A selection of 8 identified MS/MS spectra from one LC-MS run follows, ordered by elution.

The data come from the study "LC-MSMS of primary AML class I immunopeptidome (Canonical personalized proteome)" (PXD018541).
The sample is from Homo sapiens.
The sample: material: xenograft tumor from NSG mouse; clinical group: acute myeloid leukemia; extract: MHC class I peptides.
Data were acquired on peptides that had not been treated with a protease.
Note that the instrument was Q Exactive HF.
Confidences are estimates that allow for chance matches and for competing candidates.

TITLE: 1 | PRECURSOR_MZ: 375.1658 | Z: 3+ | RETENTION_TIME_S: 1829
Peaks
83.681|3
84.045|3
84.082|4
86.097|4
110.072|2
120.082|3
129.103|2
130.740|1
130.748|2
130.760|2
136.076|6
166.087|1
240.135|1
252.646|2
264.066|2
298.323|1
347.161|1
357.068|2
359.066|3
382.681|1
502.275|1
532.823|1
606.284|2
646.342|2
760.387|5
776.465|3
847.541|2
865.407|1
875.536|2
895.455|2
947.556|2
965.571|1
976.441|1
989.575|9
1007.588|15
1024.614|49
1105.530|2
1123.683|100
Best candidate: EETASHYRM
ID confidence: 0.90
Other possibilities: none found
Bonds covered: 4 of 8
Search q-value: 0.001
Observed mass: 1122.476 Da
Annotated peaks: y4 at 606.284 | y5++ at 347.161 | y6++ at 382.681 | y7 at 865.407 | y8-H2O at 976.441 | E-H2O immonium at 84.045 | H immonium at 110.072 | Y immonium at 136.076

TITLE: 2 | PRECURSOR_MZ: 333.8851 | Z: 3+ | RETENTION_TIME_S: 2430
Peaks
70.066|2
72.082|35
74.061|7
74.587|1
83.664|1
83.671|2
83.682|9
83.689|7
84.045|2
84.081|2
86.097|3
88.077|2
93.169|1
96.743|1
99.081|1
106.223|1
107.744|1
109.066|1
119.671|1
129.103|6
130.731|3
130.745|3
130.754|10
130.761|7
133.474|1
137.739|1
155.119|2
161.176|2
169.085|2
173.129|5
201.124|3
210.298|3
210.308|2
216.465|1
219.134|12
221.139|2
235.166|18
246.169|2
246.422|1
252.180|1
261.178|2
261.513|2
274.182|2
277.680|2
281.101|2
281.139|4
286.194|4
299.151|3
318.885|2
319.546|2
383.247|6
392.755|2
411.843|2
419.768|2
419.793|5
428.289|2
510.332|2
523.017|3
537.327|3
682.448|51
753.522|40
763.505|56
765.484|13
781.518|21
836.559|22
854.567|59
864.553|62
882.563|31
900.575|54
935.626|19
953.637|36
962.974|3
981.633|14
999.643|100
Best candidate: RRAGIKVTV
ID confidence: 0.98
Other possibilities: none found
Bonds covered: 5 of 8
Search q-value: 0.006
Observed mass: 998.633 Da
Annotated peaks: y2 at 219.134 | b4++ at 221.139 | b5++ at 277.680 | b6 at 682.448 | b7 at 781.518 | b8 at 882.563 | y2-H2O at 201.124 | y4-H2O at 428.289 | b5-NH3 at 537.327 | b7-H2O at 763.505 | b8-H2O at 864.553 | a7 at 753.522 | a8 at 854.567 | p at 999.643 | V immonium at 72.082 | T immonium at 74.061 | K-NH3 immonium at 84.081 | L/I immonium at 86.097

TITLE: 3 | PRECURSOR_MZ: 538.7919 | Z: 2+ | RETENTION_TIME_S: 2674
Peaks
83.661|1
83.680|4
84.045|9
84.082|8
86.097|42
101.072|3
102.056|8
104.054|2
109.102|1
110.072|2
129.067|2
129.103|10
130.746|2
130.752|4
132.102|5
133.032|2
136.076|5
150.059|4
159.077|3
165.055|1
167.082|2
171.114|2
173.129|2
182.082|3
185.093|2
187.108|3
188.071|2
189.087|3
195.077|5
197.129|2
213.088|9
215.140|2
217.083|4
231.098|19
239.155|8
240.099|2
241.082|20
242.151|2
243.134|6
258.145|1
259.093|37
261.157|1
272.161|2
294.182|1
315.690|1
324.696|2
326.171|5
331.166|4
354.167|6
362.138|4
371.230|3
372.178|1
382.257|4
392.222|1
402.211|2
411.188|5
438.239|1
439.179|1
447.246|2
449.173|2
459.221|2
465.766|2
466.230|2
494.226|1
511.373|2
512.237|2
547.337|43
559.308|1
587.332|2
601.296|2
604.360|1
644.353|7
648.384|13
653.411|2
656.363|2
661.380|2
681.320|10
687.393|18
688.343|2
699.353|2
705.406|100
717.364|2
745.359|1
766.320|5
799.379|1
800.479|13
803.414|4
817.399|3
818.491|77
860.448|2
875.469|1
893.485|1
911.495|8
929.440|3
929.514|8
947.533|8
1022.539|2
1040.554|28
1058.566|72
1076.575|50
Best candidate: EEIGTPRKF
ID confidence: 0.99
Other possibilities: none found
Bonds covered: 7 of 8
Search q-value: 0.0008
Observed mass: 1075.569 Da
Annotated peaks: y2 at 294.182 | y4 at 547.337 | y5 at 648.384 | y5++ at 324.696 | y6 at 705.406 | y7 at 818.491 | y8 at 947.533 | b2 at 259.093 | b3 at 372.178 | b8 at 911.495 | y5-H2O++ at 315.690 | y6-H2O at 687.393 | y7-H2O at 800.479 | y8-H2O at 929.514 | b2-H2O at 241.082 | b3-H2O at 354.167 | b4-H2O at 411.188 | b5-H2O at 512.237 | b8-H2O at 893.485 | b8-H2O++ at 447.246 | a1 at 102.056 | a2 at 231.098 | p at 1076.575 | int GT at 159.077 | int IG at 171.114 | int EI-CO at 215.140 | int EI at 243.134 | int IGT at 272.161 | int PRK at 382.257 | E-H2O immonium at 84.045 | K-NH3 immonium at 84.082 | L/I immonium at 86.097

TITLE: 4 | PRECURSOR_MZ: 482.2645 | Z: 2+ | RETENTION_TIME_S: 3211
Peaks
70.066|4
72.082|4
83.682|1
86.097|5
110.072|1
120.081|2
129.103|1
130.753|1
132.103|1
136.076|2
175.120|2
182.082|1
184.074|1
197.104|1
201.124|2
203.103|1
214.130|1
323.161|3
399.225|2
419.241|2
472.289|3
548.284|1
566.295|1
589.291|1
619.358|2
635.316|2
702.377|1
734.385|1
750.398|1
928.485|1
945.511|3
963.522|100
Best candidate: GRMFPISR
ID confidence: 0.90
Other possibilities: none found
Bonds covered: 6 of 7
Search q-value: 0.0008
Observed mass: 962.514 Da
Annotated peaks: y1 at 175.120 | y4 at 472.289 | y5 at 619.358 | y6 at 750.398 | b2 at 214.130 | b5 at 589.291 | b6 at 702.377 | b2-NH3 at 197.104 | p at 963.522 | P immonium at 70.066 | L/I immonium at 86.097 | F immonium at 120.081

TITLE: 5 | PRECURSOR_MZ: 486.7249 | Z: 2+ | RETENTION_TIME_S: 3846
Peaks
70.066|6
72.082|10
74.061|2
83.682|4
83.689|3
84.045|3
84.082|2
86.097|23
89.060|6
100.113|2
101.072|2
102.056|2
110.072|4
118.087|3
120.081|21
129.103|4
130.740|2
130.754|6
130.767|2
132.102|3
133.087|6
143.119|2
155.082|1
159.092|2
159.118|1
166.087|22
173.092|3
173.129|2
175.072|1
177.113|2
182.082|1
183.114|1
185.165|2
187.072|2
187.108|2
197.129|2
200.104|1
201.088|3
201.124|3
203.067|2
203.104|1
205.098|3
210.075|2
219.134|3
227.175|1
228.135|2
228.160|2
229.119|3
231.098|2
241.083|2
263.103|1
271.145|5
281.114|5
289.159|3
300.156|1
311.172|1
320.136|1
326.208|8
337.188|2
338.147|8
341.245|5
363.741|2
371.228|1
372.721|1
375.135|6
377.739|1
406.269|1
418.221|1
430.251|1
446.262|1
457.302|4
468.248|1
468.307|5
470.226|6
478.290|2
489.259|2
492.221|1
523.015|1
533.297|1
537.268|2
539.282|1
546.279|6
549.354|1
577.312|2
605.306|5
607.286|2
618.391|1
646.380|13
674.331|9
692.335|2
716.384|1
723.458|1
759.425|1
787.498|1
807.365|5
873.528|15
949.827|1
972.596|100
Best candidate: AEHPGLSDF
ID confidence: 0.99
Other possibilities: none found
Bonds covered: 6 of 8
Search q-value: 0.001
Observed mass: 971.435 Da
Annotated peaks: y1 at 166.087 | y2 at 281.114 | b2 at 201.088 | b3 at 338.147 | b5 at 492.221 | b6 at 605.306 | b7 at 692.335 | b8 at 807.365 | y2-H2O at 263.103 | b3-H2O at 320.136 | b7-H2O at 674.331 | a2 at 173.092 | a6 at 577.312 | int PGLSD at 470.226 | P immonium at 70.066 | E-H2O immonium at 84.045 | L/I immonium at 86.097 | E immonium at 102.056 | H immonium at 110.072 | F immonium at 120.081

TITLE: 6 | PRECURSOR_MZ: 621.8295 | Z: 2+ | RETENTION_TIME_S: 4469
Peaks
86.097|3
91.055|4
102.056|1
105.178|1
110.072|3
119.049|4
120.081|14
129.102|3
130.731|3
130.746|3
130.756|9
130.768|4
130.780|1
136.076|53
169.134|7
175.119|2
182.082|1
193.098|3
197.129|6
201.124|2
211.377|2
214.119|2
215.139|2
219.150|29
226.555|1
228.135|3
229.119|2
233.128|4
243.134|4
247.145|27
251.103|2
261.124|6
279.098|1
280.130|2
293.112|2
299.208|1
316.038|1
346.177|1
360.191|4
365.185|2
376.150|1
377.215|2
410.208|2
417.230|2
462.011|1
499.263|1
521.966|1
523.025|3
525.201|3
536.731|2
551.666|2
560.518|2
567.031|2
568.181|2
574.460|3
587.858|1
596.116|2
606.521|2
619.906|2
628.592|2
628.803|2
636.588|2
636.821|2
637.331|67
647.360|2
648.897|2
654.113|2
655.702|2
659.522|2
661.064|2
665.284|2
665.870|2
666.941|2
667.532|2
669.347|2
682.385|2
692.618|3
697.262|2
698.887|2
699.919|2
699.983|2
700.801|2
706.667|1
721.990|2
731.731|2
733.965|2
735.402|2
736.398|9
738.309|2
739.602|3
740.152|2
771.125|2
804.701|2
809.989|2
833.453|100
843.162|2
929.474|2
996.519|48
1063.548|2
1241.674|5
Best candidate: FVYPVPYTTR
ID confidence: 0.99
Other possibilities: none found
Bonds covered: 6 of 9
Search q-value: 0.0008
Observed mass: 1241.644 Da
Annotated peaks: y1 at 175.119 | y3 at 377.215 | y5 at 637.331 | y6 at 736.398 | y7 at 833.453 | y7++ at 417.230 | y8 at 996.519 | b2 at 247.145 | b3 at 410.208 | y3-NH3 at 360.191 | a2 at 219.150 | int PV-CO at 169.134 | int PV at 197.129 | int YP-CO at 233.128 | int YP at 261.124 | F immonium at 120.081 | Y immonium at 136.076

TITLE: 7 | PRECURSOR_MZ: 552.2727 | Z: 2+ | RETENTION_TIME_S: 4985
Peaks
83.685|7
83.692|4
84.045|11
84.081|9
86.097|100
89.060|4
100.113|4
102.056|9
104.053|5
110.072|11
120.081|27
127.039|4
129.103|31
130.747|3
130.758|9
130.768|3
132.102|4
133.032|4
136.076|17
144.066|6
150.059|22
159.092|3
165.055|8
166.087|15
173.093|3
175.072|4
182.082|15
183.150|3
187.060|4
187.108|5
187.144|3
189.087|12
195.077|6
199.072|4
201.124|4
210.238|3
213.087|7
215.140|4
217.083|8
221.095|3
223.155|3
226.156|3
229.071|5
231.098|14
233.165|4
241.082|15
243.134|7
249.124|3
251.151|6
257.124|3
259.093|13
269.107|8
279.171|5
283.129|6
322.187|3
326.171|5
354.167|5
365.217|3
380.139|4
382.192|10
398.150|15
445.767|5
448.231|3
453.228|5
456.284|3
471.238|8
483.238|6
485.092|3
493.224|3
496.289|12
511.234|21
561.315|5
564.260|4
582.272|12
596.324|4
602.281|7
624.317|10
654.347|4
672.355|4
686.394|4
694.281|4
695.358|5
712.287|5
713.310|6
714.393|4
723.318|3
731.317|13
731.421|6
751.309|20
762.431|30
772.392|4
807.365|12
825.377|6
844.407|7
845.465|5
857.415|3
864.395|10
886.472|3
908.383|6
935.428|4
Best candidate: TEHNETILF
ID confidence: 0.98
Other possibilities: none found
Bonds covered: 4 of 8
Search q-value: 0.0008
Observed mass: 1102.531 Da
Annotated peaks: y1 at 166.087 | y2 at 279.171 | b2 at 231.098 | b6 at 712.287 | b7 at 825.377 | b2-H2O at 213.087 | b6-H2O at 694.281 | b7-H2O at 807.365 | E-H2O immonium at 84.045 | L/I immonium at 86.097 | E immonium at 102.056 | H immonium at 110.072 | F immonium at 120.081

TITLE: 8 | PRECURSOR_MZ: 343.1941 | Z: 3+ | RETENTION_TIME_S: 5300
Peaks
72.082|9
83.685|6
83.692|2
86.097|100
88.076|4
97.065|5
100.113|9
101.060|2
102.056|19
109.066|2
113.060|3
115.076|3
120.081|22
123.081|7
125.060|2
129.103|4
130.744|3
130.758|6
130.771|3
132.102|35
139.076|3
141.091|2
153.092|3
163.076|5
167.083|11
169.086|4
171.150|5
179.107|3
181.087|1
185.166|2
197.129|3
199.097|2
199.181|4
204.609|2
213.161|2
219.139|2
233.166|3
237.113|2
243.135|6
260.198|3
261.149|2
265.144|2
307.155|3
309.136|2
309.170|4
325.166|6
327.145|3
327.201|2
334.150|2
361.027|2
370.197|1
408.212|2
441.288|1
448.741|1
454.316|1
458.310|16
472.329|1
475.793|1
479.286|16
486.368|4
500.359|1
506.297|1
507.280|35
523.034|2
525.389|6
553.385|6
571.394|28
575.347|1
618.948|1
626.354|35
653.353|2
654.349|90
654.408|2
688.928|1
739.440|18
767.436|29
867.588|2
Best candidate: GRHGVFLEL
ID confidence: 0.99
Other possibilities: none found
Bonds covered: 5 of 8
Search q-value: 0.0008
Observed mass: 1026.560 Da
Annotated peaks: y1 at 132.102 | y2 at 261.149 | b4 at 408.212 | b4++ at 204.609 | b5 at 507.280 | b6 at 654.349 | b7 at 767.436 | b8++ at 448.741 | y2-H2O at 243.135 | a5 at 479.286 | a6 at 626.354 | a7 at 739.440 | V immonium at 72.082 | L/I immonium at 86.097 | E immonium at 102.056 | F immonium at 120.081